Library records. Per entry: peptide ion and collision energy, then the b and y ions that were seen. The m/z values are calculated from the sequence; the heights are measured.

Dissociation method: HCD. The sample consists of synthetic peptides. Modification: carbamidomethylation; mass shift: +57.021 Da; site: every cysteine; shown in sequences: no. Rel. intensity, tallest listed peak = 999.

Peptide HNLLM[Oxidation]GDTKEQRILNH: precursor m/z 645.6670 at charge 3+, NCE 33
156.0768, 999 [y1]; 252.1091, 761 [b2]; 270.1197, 204 [y2]; 313.1600, 17 [b5^2]; 365.1932, 261 [b3]
383.2037, 62 [y3]; 390.7274, 45 [y6^2]; 455.2487, 17 [y7^2]; 478.2773, 155 [b4]; 496.2878, 26 [y4]
519.2961, 35 [y8^2]; 569.8200, 301 [y9^2]; 578.2768, 36 [b10^2]; 652.3889, 44 [y5]; 655.8442, 75 [y11^2]
682.3341, 22 [b6]; 720.3566, 44 [b12^2]; 729.3619, 66 [y12^2]; 776.8987, 36 [b13^2]; 780.4475, 119 [y6]
785.9039, 102 [y13^2]; 797.3610, 111 [b7]; 833.4407, 60 [b14^2]; 842.4460, 108 [y14^2]; 890.4622, 141 [b15^2]
898.4088, 29 [b8]; 899.4674, 134 [y15^2]; 909.4901, 178 [y7]; 1138.6327, 57 [y9]; 1310.6812, 55 [y11]
1457.7166, 17 [y12]

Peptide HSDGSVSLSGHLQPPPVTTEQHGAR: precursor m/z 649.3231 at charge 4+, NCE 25
175.1190, 27 [y1]; 220.6219, 29 [y4^2]; 225.0982, 48 [b2]; 284.6512, 22 [y5^2]; 303.1775, 46 [y3]
398.2072, 16 [y11^3]; 399.6963, 40 [y7^2]; 435.8776, 28 [b13^3]; 440.2365, 52 [y4]; 450.2201, 68 [y8^2]
468.2285, 103 [b14^3]; 500.5794, 51 [b15^3]; 532.7414, 92 [b11^2]; 548.2807, 23 [y10^2]; 556.6252, 37 [y15^3]
568.2950, 97 [y5]; 589.2834, 100 [b12^2]; 596.8071, 71 [y11^2]; 599.6357, 22 [b18^3]; 645.3335, 999 [y12^2]
653.3127, 476 [b13^2]; 671.3484, 27 [y19^3]; 697.3376, 54 [y6]; 701.8391, 43 [b14^2]; 704.3713, 24 [y20^3]
709.3628, 42 [y13^2]; 750.3655, 38 [b15^2]; 764.7050, 32 [b22^3]; 783.3632, 31 [b8]; 790.7314, 65 [y23^3]
798.3853, 81 [y7]; 807.3912, 24 [b24^3]; 819.7421, 72 [y24^3]; 848.4261, 88 [b17^2]; 899.4330, 109 [y8]
1095.5542, 32 [y10]; 1305.6182, 24 [b13]

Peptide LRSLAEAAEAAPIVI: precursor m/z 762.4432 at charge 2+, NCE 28
132.1019, 76 [y1]; 231.1703, 173 [y2]; 441.3072, 352 [y4]; 471.2562, 119 [b9^2]; 506.7747, 282 [b10^2]
542.2933, 214 [b11^2]; 590.8196, 226 [b12^2]; 705.9012, 69 [y14^2]; 941.5051, 113 [b9]; 1083.5793, 999 [b11]
1293.7162, 222 [b13]

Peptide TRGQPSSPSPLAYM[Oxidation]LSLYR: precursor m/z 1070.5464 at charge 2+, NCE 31
175.1190, 999 [y1]; 258.1561, 430 [b2]; 315.1775, 367 [b3]; 338.1823, 340 [y2]; 443.2361, 496 [b4]
651.3824, 224 [y5]; 714.3529, 338 [b7]; 849.4320, 352 [y15^2]; 898.4377, 286 [b9]; 1108.5746, 290 [b11]
1179.6117, 205 [b12]; 1329.6871, 201 [y11]; 1342.6750, 323 [b13]; 1426.7399, 348 [y12]; 1513.7720, 196 [y13]